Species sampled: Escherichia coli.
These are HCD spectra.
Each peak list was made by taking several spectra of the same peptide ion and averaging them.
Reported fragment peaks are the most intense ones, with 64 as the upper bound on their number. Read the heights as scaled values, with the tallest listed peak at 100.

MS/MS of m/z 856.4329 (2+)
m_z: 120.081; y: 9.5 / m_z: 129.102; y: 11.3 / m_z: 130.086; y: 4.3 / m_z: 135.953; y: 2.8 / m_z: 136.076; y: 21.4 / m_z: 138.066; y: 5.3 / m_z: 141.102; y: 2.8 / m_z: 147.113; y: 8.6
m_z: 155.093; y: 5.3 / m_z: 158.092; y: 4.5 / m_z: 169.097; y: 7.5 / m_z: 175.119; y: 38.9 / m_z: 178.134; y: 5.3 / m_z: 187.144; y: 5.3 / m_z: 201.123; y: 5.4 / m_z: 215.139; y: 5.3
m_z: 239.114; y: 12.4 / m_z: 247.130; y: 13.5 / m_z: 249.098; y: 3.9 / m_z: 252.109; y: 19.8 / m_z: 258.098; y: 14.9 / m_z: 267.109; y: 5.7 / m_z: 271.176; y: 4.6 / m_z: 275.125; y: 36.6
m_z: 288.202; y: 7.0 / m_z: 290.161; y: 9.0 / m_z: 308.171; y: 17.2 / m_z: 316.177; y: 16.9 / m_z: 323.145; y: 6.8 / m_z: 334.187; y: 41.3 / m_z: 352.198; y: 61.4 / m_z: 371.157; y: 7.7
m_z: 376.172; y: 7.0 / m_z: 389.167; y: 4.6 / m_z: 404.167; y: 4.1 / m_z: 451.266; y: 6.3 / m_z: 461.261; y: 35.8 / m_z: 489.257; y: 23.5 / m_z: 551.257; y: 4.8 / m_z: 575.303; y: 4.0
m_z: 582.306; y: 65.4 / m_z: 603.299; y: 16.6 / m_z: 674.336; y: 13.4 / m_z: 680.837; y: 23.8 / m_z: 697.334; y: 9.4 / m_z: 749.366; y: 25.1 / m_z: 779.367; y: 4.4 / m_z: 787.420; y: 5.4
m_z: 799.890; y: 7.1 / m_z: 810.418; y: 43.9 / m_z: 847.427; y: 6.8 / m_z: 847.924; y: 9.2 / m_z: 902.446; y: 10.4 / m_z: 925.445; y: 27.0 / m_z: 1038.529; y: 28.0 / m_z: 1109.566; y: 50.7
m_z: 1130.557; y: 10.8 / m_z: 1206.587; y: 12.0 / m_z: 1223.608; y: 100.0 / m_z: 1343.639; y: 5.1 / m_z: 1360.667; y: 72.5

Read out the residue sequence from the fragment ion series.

Given a precursor m/z of 856.4329 and a charge of 2+, the neutral mass equals 1710.851 Da.

y series, C-terminal residue first, counted from water plus a proton (19.018):
y1 175.119: +156.101 = R
y2 288.202: +113.083 = L/I
y3 451.266: +163.064 = Y
y4 582.306: +131.040 = M
y5 697.334: +115.028 = D
y6 810.418: +113.084 = L/I
y7 925.445: +115.027 = D
y8 1038.529: +113.084 = L/I
y9 1109.566: +71.037 = A
y10 1223.608: +114.042 = N
y11 1360.667: +137.059 = H
Whole peptide (MH+) minus the last y ion: 351.19 = a gap (residues unknown)

For the b series, read from the N-terminus and start from a proton (1.007):
b2 215.139: +214.132 = a gap, perhaps L/I + T
b3 352.198: +137.059 = H
b4 489.257: +137.059 = H
b5 603.299: +114.042 = N
b6 674.336: +71.037 = A
b7 787.420: +113.084 = L/I
b8 902.446: +115.026 = D
b10 1130.557: +228.111 = a gap, perhaps D + L/I, or E + V, or M + P

What the steps support is [214.132]HHNALDLDMYLR; they leave the rest open. Any L could be I.

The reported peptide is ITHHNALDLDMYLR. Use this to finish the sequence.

The gap of 214.132 is IT, calculated 214.132.
Calculated mass 1710.851 Da; observed 1710.851 Da.

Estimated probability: 0.99
Fragment ions: Imm-Y (136.076), y1-NH3+ (158.092), y1+ (175.119), a2+ (187.144), b2+ (215.139), internal TH (239.114), internal HH-CO (247.130), internal HN (252.109), y2-NH3+ (271.176), internal HH (275.125), y2+ (288.202), internal HNA (323.145), b3-H2O+ (334.187), b3+ (352.198), internal THH (376.172), internal HHN (389.167), y3+ (451.266), a4+ (461.261), b4+ (489.257), a5+ (575.303), y4+ (582.306), b5+ (603.299), b6+ (674.336), y11++ (680.837), y5+ (697.334), y12++ (749.366), b7+ (787.420), y13++ (799.890), y6+ (810.418), prec-H2O++ (847.427), prec-NH3++ (847.924), b8+ (902.446), y7+ (925.445), y8+ (1038.529), y9+ (1109.566), b10+ (1130.557), y10-NH3+ (1206.587), y10+ (1223.608), y11-NH3+ (1343.639), y11+ (1360.667)